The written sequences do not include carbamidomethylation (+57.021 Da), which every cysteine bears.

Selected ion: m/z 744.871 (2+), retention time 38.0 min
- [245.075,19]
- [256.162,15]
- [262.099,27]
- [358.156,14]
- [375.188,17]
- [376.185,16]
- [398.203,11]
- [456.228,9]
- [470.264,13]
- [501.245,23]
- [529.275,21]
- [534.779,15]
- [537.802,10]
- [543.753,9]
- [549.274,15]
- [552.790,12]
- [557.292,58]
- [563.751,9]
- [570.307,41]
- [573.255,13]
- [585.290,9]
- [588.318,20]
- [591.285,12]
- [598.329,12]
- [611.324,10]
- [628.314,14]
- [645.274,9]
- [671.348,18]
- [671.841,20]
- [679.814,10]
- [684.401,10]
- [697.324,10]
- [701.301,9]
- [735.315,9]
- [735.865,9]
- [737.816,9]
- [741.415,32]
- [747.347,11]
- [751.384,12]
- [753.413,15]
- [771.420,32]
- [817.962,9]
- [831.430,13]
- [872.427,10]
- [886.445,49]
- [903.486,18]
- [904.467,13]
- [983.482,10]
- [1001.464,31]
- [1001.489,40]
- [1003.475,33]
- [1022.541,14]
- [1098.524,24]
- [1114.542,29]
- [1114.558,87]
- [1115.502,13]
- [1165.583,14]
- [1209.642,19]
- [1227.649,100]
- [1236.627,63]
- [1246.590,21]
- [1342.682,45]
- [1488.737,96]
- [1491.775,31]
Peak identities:
262.099: y2
375.188: y3
557.292: b5
771.420: b7
886.445: b8
1001.489: b9
501.245: b9++
1114.558: b10
1227.649: b11
671.348: b12++
245.075: y2-NH3
358.156: y3-NH3
470.264: y4-H2O
585.290: y5-H2O
701.301: y6-NH3
679.814: y12-NH3++
753.413: b7-H2O
983.482: b9-H2O
549.274: b10-NH3++
1209.642: b11-H2O
735.865: p-H2O++
1488.737: p
ID: LEKGETLDDILNE, confident, 99%
Chemical formula: C63H105N15O26
Calculated monoisotopic mass: 1487.7355 Da
Backbone bonds with an ion: 7 of 12
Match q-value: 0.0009
Precursor neutral mass: 1487.727 Da
Specificity: one end was not made by the enzyme
Order not fixed by the main ion series: L1-E5, T6-L7

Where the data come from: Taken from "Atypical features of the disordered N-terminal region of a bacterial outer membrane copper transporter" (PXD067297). Species sampled: Caulobacter vibrioides NA1000. Sample details: strain: NA1000; medium: PYE. Digestion: trypsin. Instrument for these spectra: timsTOF Pro.